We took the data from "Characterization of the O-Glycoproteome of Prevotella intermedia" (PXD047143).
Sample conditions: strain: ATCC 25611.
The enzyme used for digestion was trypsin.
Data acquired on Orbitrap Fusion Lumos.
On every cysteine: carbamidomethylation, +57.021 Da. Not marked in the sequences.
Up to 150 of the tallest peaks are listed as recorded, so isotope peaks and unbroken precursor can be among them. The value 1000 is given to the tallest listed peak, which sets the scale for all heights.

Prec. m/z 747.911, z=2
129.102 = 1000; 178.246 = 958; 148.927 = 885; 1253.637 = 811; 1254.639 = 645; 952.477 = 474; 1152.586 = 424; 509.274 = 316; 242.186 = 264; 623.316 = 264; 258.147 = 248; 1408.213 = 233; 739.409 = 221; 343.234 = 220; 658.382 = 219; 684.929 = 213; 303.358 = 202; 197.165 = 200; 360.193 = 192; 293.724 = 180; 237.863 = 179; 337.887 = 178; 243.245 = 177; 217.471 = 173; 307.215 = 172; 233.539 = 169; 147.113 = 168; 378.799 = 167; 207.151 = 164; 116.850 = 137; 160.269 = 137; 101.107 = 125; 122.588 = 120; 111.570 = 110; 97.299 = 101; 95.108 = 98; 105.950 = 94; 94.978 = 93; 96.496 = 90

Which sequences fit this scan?
KLTSLDLTNFNTK
Reliability: firm

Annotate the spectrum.
147.11 (y1), 509.27 (y4), 623.32 (y5), 952.48 (y8), 1152.59 (y10), 1253.64 (y11), 242.19 (b2), 343.23 (b3), 658.38 (b6), 129.10 (y1-H2O), 101.11 (a1), 1254.64 (y11 13C)

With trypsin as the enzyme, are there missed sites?
1, namely after K1.

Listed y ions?
y1, y4, y5, y8, y10 and y11.

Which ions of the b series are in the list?
b2, b3 and b6.

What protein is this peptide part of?
BspA family leucine-rich repeat surface protein (CTM59_03530, A0A2M8TMN9), residues 368 to 380; the same sequence is also encoded elsewhere (other genes: 10).